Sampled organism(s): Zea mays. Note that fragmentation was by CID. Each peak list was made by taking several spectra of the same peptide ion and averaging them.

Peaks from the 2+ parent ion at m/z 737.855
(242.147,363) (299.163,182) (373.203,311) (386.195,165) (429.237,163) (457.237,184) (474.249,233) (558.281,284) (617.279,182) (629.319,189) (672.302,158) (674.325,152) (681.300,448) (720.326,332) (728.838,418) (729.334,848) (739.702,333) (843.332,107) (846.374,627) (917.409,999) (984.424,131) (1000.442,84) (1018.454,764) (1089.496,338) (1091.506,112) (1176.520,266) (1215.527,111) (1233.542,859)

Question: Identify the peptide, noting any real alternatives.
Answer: LQGSATAN(deam)GAETPEK
Assignment confidence: very strong, 99%

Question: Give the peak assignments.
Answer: 242.15 b(2), 299.16 b(3), 373.20 y(3), 386.20 b(4), 429.24 a(5), 457.24 b(5), 474.25 y(4), 558.28 b(6), 617.28 y(13)^2+, 629.32 b(7), 672.30 y(14)-H2O^2+, 674.33 y(6), 681.30 y(14)^2+, 728.84 p-H2O^2+, 729.33 p-NH3^2+, 846.37 y(8), 917.41 y(9), 984.42 b(11)-NH3, 1000.44 y(10)-H2O, 1018.45 y(10), 1089.50 y(11), 1176.52 y(12), 1215.53 y(13)-H2O, 1233.54 y(13)

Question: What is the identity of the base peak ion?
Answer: m/z 917.409 is y(9): the last 9 residues (ANGAETPEK), charge 1+.

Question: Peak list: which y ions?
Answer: y3, y4, y6, y8, y9, y10, y11, y12, y13 and y14.

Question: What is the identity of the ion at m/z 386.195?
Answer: At m/z 386.195 the ion is b(4), which denotes the first 4 residues (LQGS), charge 1+.